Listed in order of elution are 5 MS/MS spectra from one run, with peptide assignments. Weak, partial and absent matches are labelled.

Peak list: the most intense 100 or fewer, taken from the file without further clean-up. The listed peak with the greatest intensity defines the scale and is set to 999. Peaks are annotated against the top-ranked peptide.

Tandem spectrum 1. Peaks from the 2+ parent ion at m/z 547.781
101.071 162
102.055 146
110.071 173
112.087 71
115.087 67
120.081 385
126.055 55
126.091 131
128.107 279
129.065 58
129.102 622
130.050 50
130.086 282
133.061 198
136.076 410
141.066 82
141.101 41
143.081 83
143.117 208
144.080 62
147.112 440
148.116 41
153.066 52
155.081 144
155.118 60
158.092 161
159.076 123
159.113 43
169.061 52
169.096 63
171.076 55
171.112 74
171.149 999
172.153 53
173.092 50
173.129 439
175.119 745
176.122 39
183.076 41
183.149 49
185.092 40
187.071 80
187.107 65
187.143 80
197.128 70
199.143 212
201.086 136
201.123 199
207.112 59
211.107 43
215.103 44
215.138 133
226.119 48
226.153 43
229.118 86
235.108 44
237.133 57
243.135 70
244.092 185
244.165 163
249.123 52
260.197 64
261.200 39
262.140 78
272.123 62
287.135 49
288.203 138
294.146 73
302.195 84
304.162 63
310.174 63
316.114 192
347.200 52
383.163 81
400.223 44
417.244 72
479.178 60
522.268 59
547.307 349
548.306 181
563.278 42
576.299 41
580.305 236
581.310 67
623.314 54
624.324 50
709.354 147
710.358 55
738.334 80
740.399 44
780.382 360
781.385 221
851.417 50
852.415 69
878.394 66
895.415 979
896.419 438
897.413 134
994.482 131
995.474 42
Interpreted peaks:
mz,ion
102.055,Imm-E
112.087,Imm-R-NH3
136.076,Imm-Y
158.092,y1-NH3
171.149,a2
172.153,a2 13C
175.119,y1
176.122,y1 13C
199.143,b2
287.135,y2-NH3
304.162,y2
316.114,int(DAE)
400.223,y3-NH3
417.244,y3
479.178,int(DAEY)
563.278,y4-NH3
580.305,y4
581.310,y4 13C
709.354,y5
710.358,y5 13C
780.382,y6
781.385,y6 13C
878.394,y7-NH3
895.415,y7
896.419,y7 13C
994.482,y8
Sequences that fit: {"VVDAEYLER at M+1": "99%"}
Molecular formula: C48H76N12O17
Calculated monoisotopic mass: 1092.5451 Da
Bond coverage: 8 of 8
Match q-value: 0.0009

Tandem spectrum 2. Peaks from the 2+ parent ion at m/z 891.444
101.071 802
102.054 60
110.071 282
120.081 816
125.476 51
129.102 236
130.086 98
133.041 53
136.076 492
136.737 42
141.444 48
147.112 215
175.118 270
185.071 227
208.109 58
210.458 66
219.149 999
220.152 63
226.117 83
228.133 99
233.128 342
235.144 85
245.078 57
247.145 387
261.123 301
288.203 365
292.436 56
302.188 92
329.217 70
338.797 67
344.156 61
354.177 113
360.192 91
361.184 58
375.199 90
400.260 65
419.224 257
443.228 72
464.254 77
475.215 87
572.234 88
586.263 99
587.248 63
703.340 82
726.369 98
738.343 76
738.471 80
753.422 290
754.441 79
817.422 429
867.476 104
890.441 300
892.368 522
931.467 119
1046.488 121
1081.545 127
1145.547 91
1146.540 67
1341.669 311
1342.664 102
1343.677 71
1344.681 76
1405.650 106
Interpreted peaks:
mz,ion
101.071,Imm-Q
120.081,Imm-F
129.102,y1-H2O
130.086,y1-NH3
136.076,Imm-Y
147.112,y1
219.149,a2
220.152,a2 13C
247.145,b2
329.217,y3-CH4SO
354.177,int(PQQ)
360.192,int(PYV)
375.199,b3
464.254,y4
475.215,int(PYVD)
703.340,y12^2
753.422,y7-CH4SO
817.422,y7
890.441,prec^2
931.467,y8
1046.488,y9
1145.547,y10
1341.669,y12-CH4SO
1342.664,y12-CH4SO 13C
1343.677,y12-CH4SO 13C2
1344.681,y12-CH4SO 13C3
1405.650,y12
Sequences that fit: {"FVQPYVDNPQQAM(+15.99)VK at M+2": "99%"}
Molecular formula: C80H122N20O24S
Calculated monoisotopic mass: 1778.8662 Da
Bond coverage: 8 of 14
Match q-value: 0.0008

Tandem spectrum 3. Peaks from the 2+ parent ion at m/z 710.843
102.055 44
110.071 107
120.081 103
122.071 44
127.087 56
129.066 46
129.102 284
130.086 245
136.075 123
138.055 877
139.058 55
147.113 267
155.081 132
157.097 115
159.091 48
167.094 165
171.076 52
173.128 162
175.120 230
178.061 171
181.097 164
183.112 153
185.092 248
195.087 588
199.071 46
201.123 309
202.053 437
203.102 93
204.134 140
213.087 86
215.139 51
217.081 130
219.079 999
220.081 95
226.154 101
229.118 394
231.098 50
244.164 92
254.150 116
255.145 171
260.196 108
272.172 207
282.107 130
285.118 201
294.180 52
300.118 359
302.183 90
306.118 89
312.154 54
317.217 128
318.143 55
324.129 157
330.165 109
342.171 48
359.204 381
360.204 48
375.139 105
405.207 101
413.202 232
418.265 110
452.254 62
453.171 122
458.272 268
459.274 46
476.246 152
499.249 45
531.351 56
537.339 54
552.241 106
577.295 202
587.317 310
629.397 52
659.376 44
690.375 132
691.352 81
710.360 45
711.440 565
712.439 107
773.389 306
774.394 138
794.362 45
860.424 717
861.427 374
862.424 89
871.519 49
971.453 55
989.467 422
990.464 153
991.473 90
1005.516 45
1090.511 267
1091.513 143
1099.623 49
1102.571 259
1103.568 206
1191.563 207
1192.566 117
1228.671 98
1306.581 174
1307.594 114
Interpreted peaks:
mz,ion
102.055,Imm-E
159.091,Imm-W
175.120,y1
201.123,a2
229.118,b2
255.145,y2-NH3
272.172,y2
312.154,b3-H2O
330.165,b3
359.204,y3
360.204,y3 13C
413.202,b4-H2O
458.272,y4
459.274,y4 13C
587.317,y5
773.389,y6
774.394,y6 13C
860.424,y7
861.427,y7 13C
862.424,y7 13C2
971.453,y8-H2O
989.467,y8
990.464,y8 13C
991.473,y8 13C2
1090.511,y9
1091.513,y9 13C
1191.563,y10
1192.566,y10 13C
1306.581,y11
1307.594,y11 13C
Sequences that fit: {"IDTTESWEVSPR at M+1": "99%"}
Molecular formula: C61H94N16O23
Calculated monoisotopic mass: 1418.6678 Da
Bond coverage: 11 of 11
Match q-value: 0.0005

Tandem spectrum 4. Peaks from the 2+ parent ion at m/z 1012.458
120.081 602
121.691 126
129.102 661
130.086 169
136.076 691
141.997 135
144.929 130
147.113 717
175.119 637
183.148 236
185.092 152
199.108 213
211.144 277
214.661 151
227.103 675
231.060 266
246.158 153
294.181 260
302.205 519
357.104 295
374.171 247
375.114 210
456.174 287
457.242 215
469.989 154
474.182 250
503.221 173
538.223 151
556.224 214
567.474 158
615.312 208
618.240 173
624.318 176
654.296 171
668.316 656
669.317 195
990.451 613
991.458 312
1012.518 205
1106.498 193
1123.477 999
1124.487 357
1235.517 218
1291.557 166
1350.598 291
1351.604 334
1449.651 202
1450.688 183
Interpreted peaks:
mz,ion
136.076,Imm-Y
175.119,y1
231.060,b2
357.104,b4-H2O
375.114,b4
456.174,b5-H2O
474.182,b5
654.296,b7-H2O
668.316,y5
669.317,y5 13C
1123.477,y9
1124.487,y9 13C
1350.598,y11
1351.604,y11 13C
1449.651,y12
Sequences that fit: {"DDGSVVVVQPNEDGSYWR at M+2": "80%", "DDGSVVVVQ(+0.98)PNEDGSYWR at M+1": "10%"}

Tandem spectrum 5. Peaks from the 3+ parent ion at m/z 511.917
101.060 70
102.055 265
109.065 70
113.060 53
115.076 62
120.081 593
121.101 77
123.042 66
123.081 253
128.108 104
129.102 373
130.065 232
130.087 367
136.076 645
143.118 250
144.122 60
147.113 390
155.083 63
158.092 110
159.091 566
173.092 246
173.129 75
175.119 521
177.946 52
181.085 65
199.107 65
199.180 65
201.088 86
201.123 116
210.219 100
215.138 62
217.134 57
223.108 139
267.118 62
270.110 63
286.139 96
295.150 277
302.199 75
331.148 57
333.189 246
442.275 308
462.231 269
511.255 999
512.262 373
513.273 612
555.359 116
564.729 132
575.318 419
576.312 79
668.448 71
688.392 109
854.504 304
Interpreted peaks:
mz,ion
102.055,Imm-E
158.092,y1-NH3
159.091,Imm-W
173.092,a2
175.119,y1
201.088,b2
223.108,y4-NH3^2
270.110,b3-H2O
333.189,y3
462.231,y4
575.318,y5
688.392,y6
Sequences that fit: {"AESGNAEWLLESAR at M+1": "90%"}
Molecular formula: C65H101N19O24
Calculated monoisotopic mass: 1531.7267 Da
Bond coverage: 6 of 13
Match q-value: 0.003

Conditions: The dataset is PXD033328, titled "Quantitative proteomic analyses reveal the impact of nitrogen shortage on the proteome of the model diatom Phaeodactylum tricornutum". Material from Phaeodactylum tricornutum was analysed. Experimental condition: strain: Pt1 CCMP2561; material: cells; time: 7 days. Proteins were digested with trypsin. Instrument: Q Exactive HF; fragmentation: HCD.